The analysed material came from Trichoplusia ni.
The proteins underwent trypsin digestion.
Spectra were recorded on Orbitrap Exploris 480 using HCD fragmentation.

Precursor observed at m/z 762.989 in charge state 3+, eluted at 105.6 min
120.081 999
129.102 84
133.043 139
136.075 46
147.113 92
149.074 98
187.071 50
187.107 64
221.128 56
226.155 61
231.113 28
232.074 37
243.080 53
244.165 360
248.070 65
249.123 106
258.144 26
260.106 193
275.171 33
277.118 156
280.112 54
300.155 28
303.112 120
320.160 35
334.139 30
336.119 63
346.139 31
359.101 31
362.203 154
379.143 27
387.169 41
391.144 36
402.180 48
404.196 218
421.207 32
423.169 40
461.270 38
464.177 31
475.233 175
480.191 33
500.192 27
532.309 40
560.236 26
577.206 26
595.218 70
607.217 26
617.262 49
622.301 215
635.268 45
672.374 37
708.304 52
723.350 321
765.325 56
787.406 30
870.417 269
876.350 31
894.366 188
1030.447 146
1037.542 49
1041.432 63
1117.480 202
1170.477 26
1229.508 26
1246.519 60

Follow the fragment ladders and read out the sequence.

From precursor m/z 762.989 and charge 3+, the neutral mass comes to 2285.945 Da.

y series from the C-terminal end, starting value H2O + H+ (19.018):
y1 147.113: +128.095 = K
y2 244.165: +97.052 = P
y3 404.196: +160.031 = C(+57.02)
y4 475.233: +71.037 = A
y5 622.301: +147.068 = F
y6 723.350: +101.049 = T
y7 870.417: +147.067 = F
y8 1030.447: +160.030 = C(+57.02)
y9 1117.480: +87.033 = S
y10 1246.519: +129.039 = E
Between the last y ion and the whole peptide (MH+): 1040.43 = an unresolved gap

From the N-terminus, the b series, with one proton (1.007) as its origin:
b2 260.106: +259.099 = possibly C(+57.02) + V, or M + Q (order not shown)
b3 423.169: +163.063 = Y
b4 480.191: +57.022 = G
b5 595.218: +115.027 = D
b6 708.304: +113.086 = L/I
b7 765.325: +57.021 = G
b8 894.366: +129.041 = E
b9 1041.432: +147.066 = F
b10 1170.477: +129.045 = E

So far the sequence reads [259.099 Da]YGDLGEFESC(+57.02)FTFAC(+57.02)PK, with masses in place of the unread parts. Mass does not tell L from I, so L stands for either.

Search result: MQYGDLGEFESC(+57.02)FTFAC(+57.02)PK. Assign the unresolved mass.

Gap 259.099 -> MQ (259.099)
Its calculated mass is 2285.943 Da, and the precursor gives 2285.945.

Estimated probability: 0.99
Explained peaks: 147.113 y1; 244.165 y2; 404.196 y3; 475.233 y4; 622.301 y5; 723.350 y6; 870.417 y7; 1030.447 y8; 1117.480 y9; 1246.519 y10; 260.106 b2; 423.169 b3; 480.191 b4; 595.218 b5; 708.304 b6; 765.325 b7; 894.366 b8; 1041.432 b9; 1170.477 b10; 129.102 y1-H2O; 226.155 y2-H2O; 387.169 y3-NH3; 243.080 b2-NH3; 577.206 b5-H2O; 876.350 b8-H2O; 187.071 internal-GE; 221.128 internal-FT-CO; 231.113 internal-FT-H2O; 232.074 internal-AC(+57.02); 248.070 internal-SC(+57.02); 249.123 internal-FT; 277.118 internal-EF; 300.155 internal-LGE; 320.160 internal-TFA; 334.139 internal-GEF; 336.119 internal-YGD; 379.143 internal-FAC(+57.02); 464.177 internal-QYGD; 120.081 immonium F; 133.043 immonium C(cam); 136.075 immonium Y